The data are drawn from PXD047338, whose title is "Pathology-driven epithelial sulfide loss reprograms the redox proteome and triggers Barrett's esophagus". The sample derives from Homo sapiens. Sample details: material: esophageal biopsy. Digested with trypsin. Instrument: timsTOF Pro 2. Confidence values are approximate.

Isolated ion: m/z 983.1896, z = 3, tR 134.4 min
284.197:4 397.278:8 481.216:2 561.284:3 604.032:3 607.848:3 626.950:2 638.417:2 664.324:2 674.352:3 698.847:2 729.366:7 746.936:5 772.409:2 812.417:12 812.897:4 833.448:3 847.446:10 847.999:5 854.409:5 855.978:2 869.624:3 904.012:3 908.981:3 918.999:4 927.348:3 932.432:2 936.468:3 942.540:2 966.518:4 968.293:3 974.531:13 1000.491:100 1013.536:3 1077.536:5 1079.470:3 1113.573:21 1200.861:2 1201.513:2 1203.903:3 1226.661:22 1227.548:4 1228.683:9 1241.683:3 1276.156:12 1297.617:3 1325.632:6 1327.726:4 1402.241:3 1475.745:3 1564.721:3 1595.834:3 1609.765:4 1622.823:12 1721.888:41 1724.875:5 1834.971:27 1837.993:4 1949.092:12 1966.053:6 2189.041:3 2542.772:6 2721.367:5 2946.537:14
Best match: ILGIPYKNNDLSM[Oxidation]FVLLPNDIDGLEK [0.90]
Modified residues: oxidation on M13 | Elemental formula: C134H215N31O41S | Calculated monoisotopic mass: 2946.5412 Da | Precursor mass error: +1.9 ppm | From protein: Serpin B13 (SERPINB13, Q9UIV8) | Position in protein: 232-257 | Observed mass: 2946.547 Da
Interpreted peaks:
284.197,b3+
397.278,b4+
561.284,y5+
729.366,b13-H2O++
908.981,b16-H2O++
974.531,b17++
1000.491,y9+
1113.573,y10+
1226.661,y11+
1241.683,b11+
1475.745,b13+
1622.823,b14+
1721.888,b15+
1834.971,b16+
2721.367,y24+